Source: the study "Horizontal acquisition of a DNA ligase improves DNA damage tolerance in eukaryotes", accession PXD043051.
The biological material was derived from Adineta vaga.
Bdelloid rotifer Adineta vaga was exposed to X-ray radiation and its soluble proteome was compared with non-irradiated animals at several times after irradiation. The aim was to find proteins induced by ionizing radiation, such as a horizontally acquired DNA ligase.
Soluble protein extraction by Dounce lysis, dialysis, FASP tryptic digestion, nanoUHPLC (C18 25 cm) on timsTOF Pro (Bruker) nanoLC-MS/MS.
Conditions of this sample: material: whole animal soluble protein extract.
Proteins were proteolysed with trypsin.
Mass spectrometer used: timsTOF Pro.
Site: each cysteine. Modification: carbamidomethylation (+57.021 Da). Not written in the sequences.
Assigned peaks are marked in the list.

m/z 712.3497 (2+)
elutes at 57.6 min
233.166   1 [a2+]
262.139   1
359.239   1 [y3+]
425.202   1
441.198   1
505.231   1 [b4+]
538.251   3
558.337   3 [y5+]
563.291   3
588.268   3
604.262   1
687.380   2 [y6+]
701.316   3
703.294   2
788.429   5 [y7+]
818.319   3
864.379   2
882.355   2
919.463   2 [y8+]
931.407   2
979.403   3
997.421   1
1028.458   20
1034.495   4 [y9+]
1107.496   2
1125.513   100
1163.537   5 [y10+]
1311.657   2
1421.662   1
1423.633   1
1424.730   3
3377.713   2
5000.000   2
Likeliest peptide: FLEDMTEAQLAR
Confidence: highly likely, 90%
Modified residues: none
Formula: C61H98N16O21S
Monoisotopic mass: 1422.6813 Da
Error: +2.5 ppm
Share of listed intensity explained: 13%
Bonds covered: 7 of 11
Likely also present: EGIPPLDDYYDK (2+, m/z 712.83): y2+ 262.139, y3+ 425.202, y4+ 588.268, y5+ 703.294, y6+ 818.319, y7+ 931.407, y8+ 1028.458, y9+ 1125.513